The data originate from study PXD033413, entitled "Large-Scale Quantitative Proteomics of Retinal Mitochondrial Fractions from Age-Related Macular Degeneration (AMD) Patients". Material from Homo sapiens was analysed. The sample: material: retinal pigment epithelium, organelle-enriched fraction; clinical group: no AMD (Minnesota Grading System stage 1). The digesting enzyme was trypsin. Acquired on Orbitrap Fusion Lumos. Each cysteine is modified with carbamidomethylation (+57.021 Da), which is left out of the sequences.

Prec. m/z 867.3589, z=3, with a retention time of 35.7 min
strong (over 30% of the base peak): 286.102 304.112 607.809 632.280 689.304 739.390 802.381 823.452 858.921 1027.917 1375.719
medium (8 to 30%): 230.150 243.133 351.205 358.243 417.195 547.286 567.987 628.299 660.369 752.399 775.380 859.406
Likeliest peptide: SSELEPECDQCKDGYIGPNCNK, probability 90%
Theoretical neutral mass: 2599.0625 Da
Precursor error: -2.9 ppm
Explained intensity: 45%
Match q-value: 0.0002
Source protein: Multiple epidermal growth factor-like domains protein 9 (MEGF9, Q9H1U4)
Residues: 364-385
Protein's organism: Homo sapiens
Precursor neutral mass: 2599.055 Da
Ion assignments: 243.133 internal EL, 286.102 b(3)-18, 304.112 b(3), 417.195 b(4), 632.280 y(5), 689.304 y(6), 802.381 y(7), 1027.917 y(17)(2+)